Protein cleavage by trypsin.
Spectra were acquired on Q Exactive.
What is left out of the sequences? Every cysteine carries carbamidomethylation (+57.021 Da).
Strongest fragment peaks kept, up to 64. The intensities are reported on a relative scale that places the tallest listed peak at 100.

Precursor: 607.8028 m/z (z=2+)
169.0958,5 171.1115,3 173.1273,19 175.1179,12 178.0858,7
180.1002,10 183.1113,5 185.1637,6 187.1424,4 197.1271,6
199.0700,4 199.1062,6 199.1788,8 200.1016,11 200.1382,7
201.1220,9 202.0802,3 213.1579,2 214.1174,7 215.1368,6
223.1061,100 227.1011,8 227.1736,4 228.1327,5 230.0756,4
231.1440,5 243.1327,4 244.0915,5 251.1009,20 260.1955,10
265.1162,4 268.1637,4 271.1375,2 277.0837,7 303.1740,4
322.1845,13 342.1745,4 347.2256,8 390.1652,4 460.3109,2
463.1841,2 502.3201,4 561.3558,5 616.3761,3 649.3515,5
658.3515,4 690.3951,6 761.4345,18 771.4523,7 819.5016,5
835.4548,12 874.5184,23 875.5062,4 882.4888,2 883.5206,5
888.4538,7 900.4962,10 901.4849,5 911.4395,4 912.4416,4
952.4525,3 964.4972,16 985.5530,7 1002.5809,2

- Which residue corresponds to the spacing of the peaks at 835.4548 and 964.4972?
  Between the peaks lies a gap of 129.0424, matching glutamate (E), for which the residue mass is 129.0426.

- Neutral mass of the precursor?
  Neutral mass = 2 × (m/z − 1.00728) = 1213.591 Da.

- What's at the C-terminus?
  K = lysine.

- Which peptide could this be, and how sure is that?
  SYESVM(ox)ELIK
P(correct): 98%
Not ruled out: none close

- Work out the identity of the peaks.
  - a2, 223.1061
- b2, 251.1009
- y8, 964.4972
- y7, 835.4548
- y8-CH4SO, 900.4962
- y2, 260.1955
- y7-CH4SO, 771.4523
- y5, 649.3515
- y4, 502.3201
- M(ox)EL internal, 390.1652
- ESVM(ox) internal, 463.1841

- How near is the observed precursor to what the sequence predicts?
  The theoretical value, m/z 607.8023, yields a relative error of +0.8 ppm.

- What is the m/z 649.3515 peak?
  m/z 649.3515: y5, the last 5 residues (MELIK), charge 1+.

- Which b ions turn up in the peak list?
  b2.

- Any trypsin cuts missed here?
  Count: 0.